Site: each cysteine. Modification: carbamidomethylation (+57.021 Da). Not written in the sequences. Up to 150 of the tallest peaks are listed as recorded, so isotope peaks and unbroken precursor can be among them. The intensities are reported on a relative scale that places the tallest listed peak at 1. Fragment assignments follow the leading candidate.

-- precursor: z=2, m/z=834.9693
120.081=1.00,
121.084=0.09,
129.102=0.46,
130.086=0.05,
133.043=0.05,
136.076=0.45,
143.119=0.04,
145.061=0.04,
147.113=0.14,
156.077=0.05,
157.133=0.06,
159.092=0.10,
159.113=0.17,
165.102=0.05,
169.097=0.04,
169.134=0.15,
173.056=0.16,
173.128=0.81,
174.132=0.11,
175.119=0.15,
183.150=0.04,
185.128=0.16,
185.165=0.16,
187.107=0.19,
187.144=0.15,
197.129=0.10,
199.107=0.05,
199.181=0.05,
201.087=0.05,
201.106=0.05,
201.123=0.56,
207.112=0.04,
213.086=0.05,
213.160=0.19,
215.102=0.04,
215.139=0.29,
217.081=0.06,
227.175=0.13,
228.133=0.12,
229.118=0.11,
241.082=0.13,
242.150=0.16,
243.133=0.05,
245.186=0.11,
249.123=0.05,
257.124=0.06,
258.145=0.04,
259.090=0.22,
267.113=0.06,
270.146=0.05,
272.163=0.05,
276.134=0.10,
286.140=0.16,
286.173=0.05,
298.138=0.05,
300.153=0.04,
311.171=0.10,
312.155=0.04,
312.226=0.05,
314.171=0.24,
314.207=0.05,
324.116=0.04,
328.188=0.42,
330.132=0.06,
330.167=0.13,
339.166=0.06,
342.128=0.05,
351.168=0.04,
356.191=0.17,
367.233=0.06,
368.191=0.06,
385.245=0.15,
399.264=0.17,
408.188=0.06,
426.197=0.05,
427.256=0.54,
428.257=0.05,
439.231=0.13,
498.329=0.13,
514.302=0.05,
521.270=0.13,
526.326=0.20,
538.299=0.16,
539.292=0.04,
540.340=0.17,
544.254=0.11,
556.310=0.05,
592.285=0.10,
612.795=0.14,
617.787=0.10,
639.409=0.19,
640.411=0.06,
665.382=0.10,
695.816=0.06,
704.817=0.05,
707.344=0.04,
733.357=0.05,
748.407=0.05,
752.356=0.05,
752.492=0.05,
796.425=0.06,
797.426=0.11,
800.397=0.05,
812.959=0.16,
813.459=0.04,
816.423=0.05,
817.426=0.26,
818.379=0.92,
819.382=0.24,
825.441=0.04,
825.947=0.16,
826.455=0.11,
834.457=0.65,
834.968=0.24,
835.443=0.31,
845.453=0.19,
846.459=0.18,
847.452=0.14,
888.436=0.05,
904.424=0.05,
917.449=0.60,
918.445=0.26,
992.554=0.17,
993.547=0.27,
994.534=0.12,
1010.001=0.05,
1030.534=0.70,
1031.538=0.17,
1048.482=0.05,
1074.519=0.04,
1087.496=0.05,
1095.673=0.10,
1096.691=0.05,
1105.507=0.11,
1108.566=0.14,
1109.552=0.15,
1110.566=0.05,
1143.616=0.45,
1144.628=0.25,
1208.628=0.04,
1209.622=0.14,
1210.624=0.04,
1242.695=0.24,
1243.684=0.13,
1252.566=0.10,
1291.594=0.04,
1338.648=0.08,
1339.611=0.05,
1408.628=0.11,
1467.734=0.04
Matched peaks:
y1 +R: 175.119
y5: 592.285
y7 +PE: 818.379
y8 +V: 917.449
y9 +I: 1030.534
y10 +L: 1143.616
y11 +V: 1242.695
b2 +LV: 213.160
b3 +D: 328.188
b4 +V: 427.256
b5 +V: 526.326
b6 +L: 639.409
b7 +I: 752.492
a2: 185.165
a4: 399.264
a5: 498.329
p^2+: 834.968
internal VVL: 312.226
internal VDV: 314.171
b4 iso1: 428.257
b6 iso1: 640.411
y7 iso1: 819.382
y8 iso1: 918.445
y9 iso1: 1031.538
y10 iso1: 1144.628
ID: LVDVVLIVPETQGMR
Probability: 0.99
Chemical formula: C74H129N19O22S
Precursor error: -2.4 ppm
Intensity explained: 31%
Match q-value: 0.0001
Source protein: VWFA domain-containing protein (NEMVEDRAFT_v1g225879, A8DW18)
Protein positions: 46-60
Organism: Nematostella vectensis
Observed mass: 1667.924 Da
Order not fixed by the main ion series: L1-V2, P9-E10, T11-M14

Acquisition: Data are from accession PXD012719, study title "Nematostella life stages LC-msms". Organism of origin: Nematostella vectensis. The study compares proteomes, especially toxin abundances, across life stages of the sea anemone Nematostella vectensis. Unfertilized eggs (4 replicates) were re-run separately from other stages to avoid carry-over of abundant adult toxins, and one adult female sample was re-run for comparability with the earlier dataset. Peptides were generated by digestion with trypsin. Acquisition details: instrument Q Exactive, fragmentation HCD.